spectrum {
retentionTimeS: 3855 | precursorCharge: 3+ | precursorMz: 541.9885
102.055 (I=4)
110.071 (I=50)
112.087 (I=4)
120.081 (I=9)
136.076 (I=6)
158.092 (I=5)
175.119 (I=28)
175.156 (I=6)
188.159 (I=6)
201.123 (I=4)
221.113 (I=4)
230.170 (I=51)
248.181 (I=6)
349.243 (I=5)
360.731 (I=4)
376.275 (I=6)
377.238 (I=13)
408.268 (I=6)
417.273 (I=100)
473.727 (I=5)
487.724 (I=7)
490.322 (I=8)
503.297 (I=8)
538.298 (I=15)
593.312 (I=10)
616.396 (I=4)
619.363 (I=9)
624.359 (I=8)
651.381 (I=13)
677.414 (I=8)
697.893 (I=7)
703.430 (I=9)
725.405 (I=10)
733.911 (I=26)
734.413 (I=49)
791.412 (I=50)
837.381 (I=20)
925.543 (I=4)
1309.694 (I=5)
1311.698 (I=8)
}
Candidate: [+229.1629]-FLEGDISTK[+229.1629]R
Reliability: 0.99
PTMs: a TMT 6/10/11-plex tag on the N-terminus and a TMT 6/10/11-plex tag on K9; Elemental formula: C67[13C]8H124N16[15N]2O21; Precursor mass error: +2.4 ppm; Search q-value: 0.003; Protein's organism: Plasmodium falciparum; Neutral mass: 1622.944 Da; Cleavage: one end was not made by the enzyme; Order not fixed by the main ion series: G4-D5, S7-K9
Fragment ions:
417.273,y5^2
230.170,cleaved tag
791.412,b5
175.119,y1
377.238,b1
703.430,y4-17
619.363,b3
120.081,imm. F
624.359,y9^2
503.297,y7^2
490.322,b2
408.268,y5-18^2
349.243,a1
158.092,y1-17
616.396,y3-17
360.731,y4^2
102.055,imm. E
112.087,imm. R-17
201.123,int. IS

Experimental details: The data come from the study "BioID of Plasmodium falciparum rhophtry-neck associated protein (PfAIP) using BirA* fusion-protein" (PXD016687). Material from Plasmodium falciparum was analysed. Sample conditions: material: schizont-infected erythrocytes; genotype: PfAIP-2xFKBP-GFP with mCherry-FRB-BirA* ligase; extract: streptavidin enrichment of biotinylated proteins; method: TMT labelling, nanoLC-MS/MS Q Exactive Plus, positive DDA; mixed samples: rapalog-treated and untreated. For digestion, trypsin was used.